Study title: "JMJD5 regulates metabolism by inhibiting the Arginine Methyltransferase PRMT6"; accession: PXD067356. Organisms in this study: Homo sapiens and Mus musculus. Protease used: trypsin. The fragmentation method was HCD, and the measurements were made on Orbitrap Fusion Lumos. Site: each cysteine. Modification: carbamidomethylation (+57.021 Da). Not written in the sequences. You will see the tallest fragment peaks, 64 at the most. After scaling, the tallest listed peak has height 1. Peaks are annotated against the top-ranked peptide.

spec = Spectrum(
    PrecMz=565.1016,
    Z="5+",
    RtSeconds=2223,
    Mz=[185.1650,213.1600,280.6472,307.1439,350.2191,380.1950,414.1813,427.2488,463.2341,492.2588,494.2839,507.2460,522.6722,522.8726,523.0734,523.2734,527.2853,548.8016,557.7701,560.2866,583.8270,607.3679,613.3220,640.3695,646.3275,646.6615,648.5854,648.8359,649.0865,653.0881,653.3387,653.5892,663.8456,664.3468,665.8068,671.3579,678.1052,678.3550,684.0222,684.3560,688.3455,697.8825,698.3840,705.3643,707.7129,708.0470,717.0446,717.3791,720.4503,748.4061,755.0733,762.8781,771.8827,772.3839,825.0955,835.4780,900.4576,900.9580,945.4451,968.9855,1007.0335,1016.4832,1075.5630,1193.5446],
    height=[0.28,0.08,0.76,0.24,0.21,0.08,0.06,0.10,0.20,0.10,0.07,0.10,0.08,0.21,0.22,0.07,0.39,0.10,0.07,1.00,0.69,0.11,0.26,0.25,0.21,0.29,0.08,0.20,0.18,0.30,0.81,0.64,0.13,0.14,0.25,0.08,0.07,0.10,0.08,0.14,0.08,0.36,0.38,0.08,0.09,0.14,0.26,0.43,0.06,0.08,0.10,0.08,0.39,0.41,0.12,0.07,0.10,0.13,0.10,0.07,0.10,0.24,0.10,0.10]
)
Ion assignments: {"307.1439": "y2", "463.2341": "y4", "560.2866": "y5", "280.6472": "y5²⁺", "527.2853": "y9²⁺", "583.8270": "y10²⁺", "640.3695": "y11²⁺", "427.2488": "y11³⁺", "697.8825": "y12²⁺", "748.4061": "y13²⁺", "522.6722": "y23⁵⁺", "213.1600": "b2", "350.2191": "b3", "492.2588": "b9²⁺", "548.8016": "b10²⁺", "613.3220": "b11²⁺", "663.8456": "b12²⁺", "771.8827": "b14²⁺", "671.3579": "b18³⁺", "717.0446": "b19³⁺", "705.3643": "b13-H2O²⁺", "762.8781": "b14-H2O²⁺", "185.1650": "a2", "414.1813": "internal-PGVC", "494.2839": "internal-ISRH", "522.8726": "y23⁵⁺ iso1", "523.0734": "y23⁵⁺ iso2", "523.2734": "y23⁵⁺ iso3", "664.3468": "b12²⁺ iso1", "698.3840": "y12²⁺ iso1", "717.3791": "b19³⁺ iso1", "772.3839": "b14²⁺ iso1"}
Assignment: IVHSSMTRAIETTDIISRHLPGVCK
ID confidence: 99%
Mods: only the fixed ones; Monoisotopic mass: 2820.4739 Da; Protein match: Serine/threonine-protein phosphatase PGAM5, mitochondrial (PGAM5, Q96HS1); Protein positions: 145-169; Protein's organism: Homo sapiens; Observed mass: 2820.472 Da